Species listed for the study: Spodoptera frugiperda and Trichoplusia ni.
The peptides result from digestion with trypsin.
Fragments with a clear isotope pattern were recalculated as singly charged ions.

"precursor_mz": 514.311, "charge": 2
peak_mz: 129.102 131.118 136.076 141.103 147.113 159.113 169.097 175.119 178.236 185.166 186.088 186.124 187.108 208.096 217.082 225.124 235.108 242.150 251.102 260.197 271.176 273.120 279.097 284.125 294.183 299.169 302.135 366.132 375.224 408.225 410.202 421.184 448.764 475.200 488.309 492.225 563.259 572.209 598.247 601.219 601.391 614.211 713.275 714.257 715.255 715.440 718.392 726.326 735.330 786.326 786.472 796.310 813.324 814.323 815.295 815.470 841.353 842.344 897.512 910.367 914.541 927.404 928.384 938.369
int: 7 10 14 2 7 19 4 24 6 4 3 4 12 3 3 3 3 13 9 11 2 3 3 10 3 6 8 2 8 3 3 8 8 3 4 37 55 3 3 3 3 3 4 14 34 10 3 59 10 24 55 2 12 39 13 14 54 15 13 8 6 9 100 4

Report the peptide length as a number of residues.
9 amino acid residues.

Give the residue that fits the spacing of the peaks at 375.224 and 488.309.
The interval measures 113.085 and matches leucine or isoleucine (L/I), residue mass 113.084.

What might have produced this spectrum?
LQANLIDLK
Probability: 99%

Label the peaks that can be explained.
{"129.102": "y1-H2O", "147.113": "y1", "225.124": "b2-NH3", "242.150": "b2", "260.197": "y2", "375.224": "y3", "410.202": "b4-NH3", "448.764": "y8-H2O^2", "488.309": "y4", "601.391": "y5", "715.440": "y6", "786.472": "y7", "897.512": "y8-NH3", "914.541": "y8"}

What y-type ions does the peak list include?
y1, y2, y3, y4, y5, y6, y7 and y8.

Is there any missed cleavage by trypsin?
The peptide contains none.